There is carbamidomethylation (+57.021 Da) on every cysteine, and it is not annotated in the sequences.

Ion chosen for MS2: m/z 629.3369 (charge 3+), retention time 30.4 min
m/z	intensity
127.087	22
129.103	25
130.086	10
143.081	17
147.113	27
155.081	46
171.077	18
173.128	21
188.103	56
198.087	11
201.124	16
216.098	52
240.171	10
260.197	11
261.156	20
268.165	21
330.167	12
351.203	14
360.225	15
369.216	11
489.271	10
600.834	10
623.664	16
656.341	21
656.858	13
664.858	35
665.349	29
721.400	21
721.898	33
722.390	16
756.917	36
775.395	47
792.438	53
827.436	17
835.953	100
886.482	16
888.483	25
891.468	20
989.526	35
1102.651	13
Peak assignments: y1 147.11, y2 261.16, y3 360.23, y4 489.27, y10(2+) 600.83, y11(2+) 664.86, y12(2+) 721.40, y13(2+) 756.92, y14(2+) 792.44, y15(2+) 835.95, y16(2+) 886.48, b2 216.10, y1-18 129.10, y1-17 130.09, y11-17(2+) 656.34, y15-17(2+) 827.44, b2-18 198.09, a2 188.10, precursor-17(3+) 623.66, internal AA 143.08, y12(2+) 13C 721.90
Interpretation: NTSAAIQAYRHAIEVNK
Certainty: very high, 99%
PTMs: none
Molecular formula: C81H132N26O26
Calculated monoisotopic mass: 1884.9806 Da
Precursor error: +4.4 ppm
Intensity explained: 60%
Bonds covered: 11 of 16
Precursor neutral mass: 1884.989 Da

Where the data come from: The sample material stems from Homo sapiens. Enzyme used for proteolysis: trypsin. Precursors were fragmented using HCD.